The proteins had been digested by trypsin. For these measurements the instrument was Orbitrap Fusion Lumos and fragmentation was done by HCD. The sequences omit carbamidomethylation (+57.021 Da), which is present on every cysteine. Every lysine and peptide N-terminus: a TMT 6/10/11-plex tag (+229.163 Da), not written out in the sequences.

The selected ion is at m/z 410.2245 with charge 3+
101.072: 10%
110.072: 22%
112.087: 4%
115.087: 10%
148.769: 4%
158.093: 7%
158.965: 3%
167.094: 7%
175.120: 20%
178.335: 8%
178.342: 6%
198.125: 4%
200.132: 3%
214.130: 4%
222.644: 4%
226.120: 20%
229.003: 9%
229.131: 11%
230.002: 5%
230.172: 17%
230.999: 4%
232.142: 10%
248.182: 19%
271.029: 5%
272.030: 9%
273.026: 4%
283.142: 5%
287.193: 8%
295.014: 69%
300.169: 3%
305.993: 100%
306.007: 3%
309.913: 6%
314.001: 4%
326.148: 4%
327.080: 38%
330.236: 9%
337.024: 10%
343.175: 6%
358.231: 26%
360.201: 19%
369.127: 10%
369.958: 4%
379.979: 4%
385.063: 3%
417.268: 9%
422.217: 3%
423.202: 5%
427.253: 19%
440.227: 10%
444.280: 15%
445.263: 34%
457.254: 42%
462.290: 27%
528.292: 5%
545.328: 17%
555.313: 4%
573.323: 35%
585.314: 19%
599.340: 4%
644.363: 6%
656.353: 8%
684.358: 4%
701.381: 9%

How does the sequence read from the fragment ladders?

In neutral form, the 3+ precursor at m/z 410.2245 has a mass of 1227.652 Da.

y ions: C-terminus first, starting mass water plus a proton (19.018):
y1 175.120: +156.102 = R
y2 232.142: +57.022 = G
y3 360.201: +128.059 = Q
y4 457.254: +97.053 = P
y5 528.292: +71.038 = A
y6 585.314: +57.022 = G
y7 656.353: +71.039 = A
Mass difference, last y ion to MH+: 572.31 = a gap (residues unknown)

b ions: N-terminus first, starting mass one proton (1.007):
b1 287.193: +286.186 = G with the terminal +229.16
b2 358.231: +71.038 = A
b3 445.263: +87.032 = S
b4 573.323: +128.060 = Q
b5 644.363: +71.040 = A
b6 701.381: +57.018 = G

Spectrum assigned to GASQAGAPQGR (calc. 1227.652 Da).

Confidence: 0.99
Matched peaks: 101.072 is imm Q, 112.087 is imm R-17, 158.093 is y1-17, 175.120 is y1, 214.130 is y2-18, 226.120 is int(GAP), 229.131 is y4^2, 230.172 is cleaved tag, 232.142 is y2, 283.142 is int(PQG), 287.193 is b1, 330.236 is a2, 343.175 is y3-17, 358.231 is b2, 360.201 is y3, 417.268 is a3, 427.253 is b3-18, 440.227 is y4-17, 445.263 is b3, 457.254 is y4, 528.292 is y5, 545.328 is a4, 555.313 is b4-18, 573.323 is b4, 585.314 is y6, 644.363 is b5, 656.353 is y7, 684.358 is b6-17, 701.381 is b6